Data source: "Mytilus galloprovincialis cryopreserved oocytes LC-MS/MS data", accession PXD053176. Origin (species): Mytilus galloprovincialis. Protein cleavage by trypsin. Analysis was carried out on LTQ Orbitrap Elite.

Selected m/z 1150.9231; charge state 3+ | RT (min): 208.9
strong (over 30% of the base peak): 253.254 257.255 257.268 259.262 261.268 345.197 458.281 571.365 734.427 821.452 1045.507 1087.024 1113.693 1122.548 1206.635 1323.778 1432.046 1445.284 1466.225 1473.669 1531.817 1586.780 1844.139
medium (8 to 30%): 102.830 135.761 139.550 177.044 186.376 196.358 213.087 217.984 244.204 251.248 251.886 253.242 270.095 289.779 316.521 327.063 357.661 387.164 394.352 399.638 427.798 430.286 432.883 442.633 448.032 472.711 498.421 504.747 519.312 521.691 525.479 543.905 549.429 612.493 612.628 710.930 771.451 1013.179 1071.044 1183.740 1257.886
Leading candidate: [TMT6plex]-DLLYSADDEITELPDPAEK[TMT6plex]LEELMSR
Estimated confidence: 90%
PTMs: a TMT 6/10/11-plex tag on the N-terminus and a TMT 6/10/11-plex tag on K19 | Precursor mass error: -1.6 ppm | Intensity explained: 21% | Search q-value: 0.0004 | Species: Mytilus galloprovincialis | Measured neutral mass: 3449.747 Da
Ions assigned:
| m/z | ion |
|---|---|
| 1531.82 | y11 |
| 345.20 | b1 |
| 571.37 | b3 |
| 734.43 | b4 |
| 458.28 | b2 |
| 1122.55 | b8 |
| 821.45 | b5 |
| 1586.78 | b24-17^2+ |
| 430.29 | a2 |